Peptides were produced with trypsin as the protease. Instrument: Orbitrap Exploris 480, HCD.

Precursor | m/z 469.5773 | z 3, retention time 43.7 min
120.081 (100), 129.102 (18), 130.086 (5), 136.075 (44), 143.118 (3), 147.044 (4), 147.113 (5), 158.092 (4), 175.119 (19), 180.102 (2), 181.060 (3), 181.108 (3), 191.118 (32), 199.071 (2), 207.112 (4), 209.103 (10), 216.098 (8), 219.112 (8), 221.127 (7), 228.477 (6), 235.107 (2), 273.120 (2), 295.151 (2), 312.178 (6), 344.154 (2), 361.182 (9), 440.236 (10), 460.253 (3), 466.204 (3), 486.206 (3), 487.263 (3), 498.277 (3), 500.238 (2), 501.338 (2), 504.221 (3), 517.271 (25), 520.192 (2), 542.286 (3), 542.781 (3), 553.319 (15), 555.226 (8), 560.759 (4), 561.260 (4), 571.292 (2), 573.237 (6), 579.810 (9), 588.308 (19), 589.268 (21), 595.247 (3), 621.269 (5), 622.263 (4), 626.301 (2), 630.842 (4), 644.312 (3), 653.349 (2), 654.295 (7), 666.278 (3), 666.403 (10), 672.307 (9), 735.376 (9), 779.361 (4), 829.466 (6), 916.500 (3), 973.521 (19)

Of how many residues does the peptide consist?
It has 12 residues.

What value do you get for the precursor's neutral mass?
1405.710 Da; that is (m/z − 1.00728) times 3.

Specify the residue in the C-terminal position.
Arginine [R].

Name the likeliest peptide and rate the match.
AFSQGSYLLQHR
Estimated confidence: 99%

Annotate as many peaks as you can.
175.119 y1 +R | 312.178 y2 +H | 440.236 y3 +Q | 553.319 y4 +L | 666.403 y5 +L | 829.466 y6 +Y | 916.500 y7 +S | 973.521 y8 +G | 487.263 y8(2+) | 219.112 b2 +AF | 158.092 y1-NH3 | 295.151 y2-NH3 | 542.286 y9-H2O(2+) | 542.781 y9-NH3(2+) | 191.118 a2 | 207.112 int(FS-CO) | 216.098 int(SQ) | 235.107 int(FS) | 273.120 int(SQG) | 120.081 imm F | 136.075 imm Y

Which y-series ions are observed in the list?
y1, y2, y3, y4, y5, y6, y7 and y8.

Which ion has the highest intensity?
m/z 120.081 is labelled imm F, which refers to the immonium ion of phenylalanine.

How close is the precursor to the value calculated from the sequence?
We calculate m/z 469.5774, so the error is -0.1 ppm.